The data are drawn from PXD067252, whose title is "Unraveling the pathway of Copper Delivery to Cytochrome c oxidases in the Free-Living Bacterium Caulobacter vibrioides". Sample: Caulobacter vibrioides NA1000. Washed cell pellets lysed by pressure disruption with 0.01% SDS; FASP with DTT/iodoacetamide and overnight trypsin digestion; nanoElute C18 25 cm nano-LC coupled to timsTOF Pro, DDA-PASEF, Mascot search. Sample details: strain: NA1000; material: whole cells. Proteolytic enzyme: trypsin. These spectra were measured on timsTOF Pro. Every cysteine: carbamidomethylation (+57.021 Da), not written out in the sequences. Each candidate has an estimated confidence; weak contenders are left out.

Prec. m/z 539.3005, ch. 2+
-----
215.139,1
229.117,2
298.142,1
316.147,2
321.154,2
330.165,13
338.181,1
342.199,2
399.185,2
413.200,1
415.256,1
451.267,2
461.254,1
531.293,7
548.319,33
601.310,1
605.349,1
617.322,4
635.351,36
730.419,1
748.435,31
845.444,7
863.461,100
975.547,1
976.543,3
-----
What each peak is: 215.139 -> b2; 229.117 -> int ID; 321.154 -> y2-17; 330.165 -> b3; 338.181 -> y2; 413.200 -> int DLSP; 451.267 -> y3; 531.293 -> y4-17; 548.319 -> y4; 635.351 -> y5; 730.419 -> y6-18; 748.435 -> y6; 845.444 -> y7-18; 863.461 -> y7; 976.543 -> y8
Possible sequences: {"TIDLSPLYR": "99%"}
Modifications: none | Chemical formula: C49H80N12O15 | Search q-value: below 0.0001 | Organism: Caulobacter vibrioides | Order not shown by the fragments: Y8-R9